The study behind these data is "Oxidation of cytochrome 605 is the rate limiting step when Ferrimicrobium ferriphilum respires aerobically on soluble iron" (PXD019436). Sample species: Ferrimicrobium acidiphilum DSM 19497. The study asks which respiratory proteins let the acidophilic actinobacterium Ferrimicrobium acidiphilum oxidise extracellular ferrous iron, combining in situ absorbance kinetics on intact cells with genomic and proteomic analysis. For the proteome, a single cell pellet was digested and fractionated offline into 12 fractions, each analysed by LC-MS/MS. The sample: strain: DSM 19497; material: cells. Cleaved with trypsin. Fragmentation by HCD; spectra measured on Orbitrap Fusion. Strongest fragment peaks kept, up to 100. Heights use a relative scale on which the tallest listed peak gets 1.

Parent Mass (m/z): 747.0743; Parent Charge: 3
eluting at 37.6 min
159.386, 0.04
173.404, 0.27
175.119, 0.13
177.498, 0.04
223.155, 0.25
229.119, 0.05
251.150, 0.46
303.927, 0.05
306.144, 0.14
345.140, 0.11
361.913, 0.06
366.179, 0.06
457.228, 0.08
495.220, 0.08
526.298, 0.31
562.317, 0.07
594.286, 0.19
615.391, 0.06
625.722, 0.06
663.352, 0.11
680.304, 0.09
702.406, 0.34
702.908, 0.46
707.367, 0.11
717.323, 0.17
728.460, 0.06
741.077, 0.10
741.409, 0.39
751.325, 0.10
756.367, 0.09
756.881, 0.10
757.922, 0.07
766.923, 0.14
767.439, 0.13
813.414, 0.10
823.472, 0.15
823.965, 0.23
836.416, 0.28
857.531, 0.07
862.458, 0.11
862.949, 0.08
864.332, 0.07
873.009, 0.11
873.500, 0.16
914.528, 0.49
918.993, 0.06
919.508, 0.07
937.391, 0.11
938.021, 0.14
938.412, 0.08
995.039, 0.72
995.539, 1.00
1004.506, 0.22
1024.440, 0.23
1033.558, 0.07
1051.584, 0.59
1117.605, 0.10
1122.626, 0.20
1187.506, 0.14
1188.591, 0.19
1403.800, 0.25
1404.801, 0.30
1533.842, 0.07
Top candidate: HLDEVIEPALAHGELVLLDR (99%)
Mods: none; Formula: C100H163N27O31; Precursor error: +0.1 ppm; Matched intensity: 72%; Backbone bonds with an ion: 15 of 19; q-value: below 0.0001; Order taken from the database: H1-L2, P8-A9, G13-E14, L18-D19
Peak annotations: 175.119 -> y(1), 615.391 -> y(5), 728.460 -> y(6), 914.528 -> y(8), 1051.584 -> y(9), 526.298 -> y(9)^2, 1122.626 -> y(10), 1403.800 -> y(13), 702.406 -> y(13)^2, 766.923 -> y(14)^2, 823.472 -> y(15)^2, 873.009 -> y(16)^2, 995.039 -> y(18)^2, 251.150 -> b(2), 366.179 -> b(3), 495.220 -> b(4), 594.286 -> b(5), 707.367 -> b(6), 836.416 -> b(7), 1004.506 -> b(9), 1117.605 -> b(10), 663.352 -> b(12)^2, 756.367 -> b(14)^2, 862.458 -> b(16)^2, 918.993 -> b(17)^2, 757.922 -> y(14)-H2O^2, 223.155 -> a(2), 741.077 -> prec-H2O^3, 741.409 -> prec-NH3^3, 229.119 -> internal-LD, 457.228 -> internal-LDEV, 702.908 -> y(13)^2 iso1, 995.539 -> y(18)^2 iso1, 1404.801 -> y(13) iso1